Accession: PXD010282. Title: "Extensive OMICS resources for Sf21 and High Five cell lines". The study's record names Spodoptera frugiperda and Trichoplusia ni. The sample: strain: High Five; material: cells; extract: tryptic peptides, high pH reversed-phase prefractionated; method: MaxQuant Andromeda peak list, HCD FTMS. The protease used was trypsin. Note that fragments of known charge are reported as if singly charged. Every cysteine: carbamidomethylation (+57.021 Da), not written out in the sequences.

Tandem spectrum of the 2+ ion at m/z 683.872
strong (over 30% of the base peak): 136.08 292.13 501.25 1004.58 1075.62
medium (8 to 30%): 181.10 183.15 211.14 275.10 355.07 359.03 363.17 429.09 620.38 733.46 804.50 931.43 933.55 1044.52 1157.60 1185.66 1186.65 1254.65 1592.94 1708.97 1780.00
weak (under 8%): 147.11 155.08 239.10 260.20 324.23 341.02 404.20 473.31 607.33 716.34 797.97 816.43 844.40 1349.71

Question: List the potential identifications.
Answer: YQAAEALFNVLK - very strong

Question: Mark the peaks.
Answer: y1+ at 147.11, y2+ at 260.20, y4+ at 473.31, y5+ at 620.38, y6+ at 733.46, y7+ at 804.50, y8+ at 933.55, y9+ at 1004.58, y10+ at 1075.62, b2+ at 292.13, b3+ at 363.17, y11-H2O+ at 1185.66, y11-NH3+ at 1186.65, b2-NH3+ at 275.10, imm. Y at 136.08

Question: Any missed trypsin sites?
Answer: Count: 0.

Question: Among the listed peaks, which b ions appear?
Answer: b2 and b3.

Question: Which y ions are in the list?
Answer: y1, y2, y4, y5, y6, y7, y8, y9 and y10.

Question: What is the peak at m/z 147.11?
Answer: Assignment for m/z 147.11: y1+, i.e. the last residue (K), charge 1+.